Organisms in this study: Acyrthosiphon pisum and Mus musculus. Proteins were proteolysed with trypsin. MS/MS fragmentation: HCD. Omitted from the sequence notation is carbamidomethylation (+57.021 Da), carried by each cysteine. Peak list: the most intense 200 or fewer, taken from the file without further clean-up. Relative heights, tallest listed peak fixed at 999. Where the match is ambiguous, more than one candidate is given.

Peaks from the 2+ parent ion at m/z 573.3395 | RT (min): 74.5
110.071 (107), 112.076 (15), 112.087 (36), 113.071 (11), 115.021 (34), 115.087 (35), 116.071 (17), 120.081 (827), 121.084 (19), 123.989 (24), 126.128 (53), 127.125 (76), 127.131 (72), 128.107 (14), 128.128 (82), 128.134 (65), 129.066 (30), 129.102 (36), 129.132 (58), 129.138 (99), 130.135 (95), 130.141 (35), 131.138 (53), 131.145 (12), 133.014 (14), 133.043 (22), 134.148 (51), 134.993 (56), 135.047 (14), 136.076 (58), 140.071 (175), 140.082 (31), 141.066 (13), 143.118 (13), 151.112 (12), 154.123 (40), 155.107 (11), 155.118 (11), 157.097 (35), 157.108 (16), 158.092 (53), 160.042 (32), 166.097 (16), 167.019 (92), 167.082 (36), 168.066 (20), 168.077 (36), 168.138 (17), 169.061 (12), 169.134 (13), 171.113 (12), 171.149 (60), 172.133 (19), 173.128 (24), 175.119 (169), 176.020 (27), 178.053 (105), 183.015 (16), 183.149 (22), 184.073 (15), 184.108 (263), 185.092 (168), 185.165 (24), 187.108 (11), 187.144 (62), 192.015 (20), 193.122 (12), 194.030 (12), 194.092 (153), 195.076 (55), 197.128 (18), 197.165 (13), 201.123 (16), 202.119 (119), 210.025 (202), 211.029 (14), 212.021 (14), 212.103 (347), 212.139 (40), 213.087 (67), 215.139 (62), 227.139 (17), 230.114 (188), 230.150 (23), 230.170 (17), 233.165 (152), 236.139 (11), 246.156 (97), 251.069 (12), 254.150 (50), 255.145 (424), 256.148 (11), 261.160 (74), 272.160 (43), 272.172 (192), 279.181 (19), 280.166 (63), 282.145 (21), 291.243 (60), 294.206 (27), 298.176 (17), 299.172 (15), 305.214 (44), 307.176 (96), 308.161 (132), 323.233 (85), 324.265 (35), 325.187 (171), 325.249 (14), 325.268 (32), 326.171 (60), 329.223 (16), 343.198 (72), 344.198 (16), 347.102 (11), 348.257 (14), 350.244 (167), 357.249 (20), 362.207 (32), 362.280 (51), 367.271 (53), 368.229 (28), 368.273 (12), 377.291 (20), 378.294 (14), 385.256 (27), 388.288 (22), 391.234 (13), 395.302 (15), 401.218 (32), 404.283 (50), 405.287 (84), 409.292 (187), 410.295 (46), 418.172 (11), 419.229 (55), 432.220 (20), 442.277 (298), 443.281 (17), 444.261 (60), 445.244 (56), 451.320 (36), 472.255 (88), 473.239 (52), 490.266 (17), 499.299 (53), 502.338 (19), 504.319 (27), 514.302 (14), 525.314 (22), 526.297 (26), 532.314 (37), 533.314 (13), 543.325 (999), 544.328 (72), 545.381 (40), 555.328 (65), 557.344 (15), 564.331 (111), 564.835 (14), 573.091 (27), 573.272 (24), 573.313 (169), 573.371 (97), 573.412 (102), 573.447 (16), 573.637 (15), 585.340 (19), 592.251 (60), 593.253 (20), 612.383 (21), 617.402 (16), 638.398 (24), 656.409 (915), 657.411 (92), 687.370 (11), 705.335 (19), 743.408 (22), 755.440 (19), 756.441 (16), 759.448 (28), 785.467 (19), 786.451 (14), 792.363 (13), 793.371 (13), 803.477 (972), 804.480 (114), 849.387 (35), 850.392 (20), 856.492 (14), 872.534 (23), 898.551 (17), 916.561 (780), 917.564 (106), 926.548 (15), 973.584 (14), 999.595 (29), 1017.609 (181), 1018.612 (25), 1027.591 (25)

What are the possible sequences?
QTLFITGLPR
Assignment confidence: confident, 99%

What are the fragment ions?
Imm-R-NH3 = 112.087 | Imm-F = 120.081 | Imm-F isotope = 121.084 | internal GL-CO = 143.118 | y1-H2O = 157.108 | y1-NH3 = 158.092 | internal GL = 171.113 | y1 = 175.119 | internal TL-CO = 187.144 | internal TL-H2O = 197.128 | a2 = 202.119 | b2-H2O = 212.103 | b2-NH3 = 213.087 | internal TL = 215.139 | b2 = 230.114 | internal LF-CO = 233.165 | internal ITG-H2O = 254.150 | y2-NH3 = 255.145 | y2-NH3 isotope = 256.148 | internal LF = 261.160 | internal ITG = 272.160 | y2 = 272.172 | b3-H2O = 325.187 | b3-NH3 = 326.171 | b3 = 343.198 | internal TLF-H2O = 344.198 | internal TLF = 362.207 | y3-NH3 = 368.229 | y3 = 385.256 | internal FITG = 419.229 | y4 = 442.277 | y4 isotope = 443.281 | b4-H2O = 472.255 | b4-NH3 = 473.239 | b4 = 490.266 | y5-H2O = 525.314 | y5-NH3 = 526.297 | y5 = 543.325 | y5 isotope = 544.328 | parent-H2O++ = 564.331 | parent-H2O++ isotope = 564.835 | b5-H2O = 585.340 | y6-H2O = 638.398 | y6 = 656.409 | y6 isotope = 657.411 | b6-NH3 = 687.370 | b7-H2O = 743.408 | y7-H2O = 785.467 | y7-NH3 = 786.451 | y7 = 803.477 | y7 isotope = 804.480 | b8-H2O = 856.492 | y8-H2O = 898.551 | y8 = 916.561 | y8 isotope = 917.564 | y9-H2O = 999.595 | y9 = 1017.609 | y9 isotope = 1018.612

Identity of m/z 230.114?
That peak, m/z 230.114, is b2: the first 2 residues (QT), charge 1+.

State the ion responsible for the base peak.
The peak at m/z 543.325 is y5: the last 5 residues (TGLPR), charge 1+.

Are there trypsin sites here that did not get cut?
No missed sites.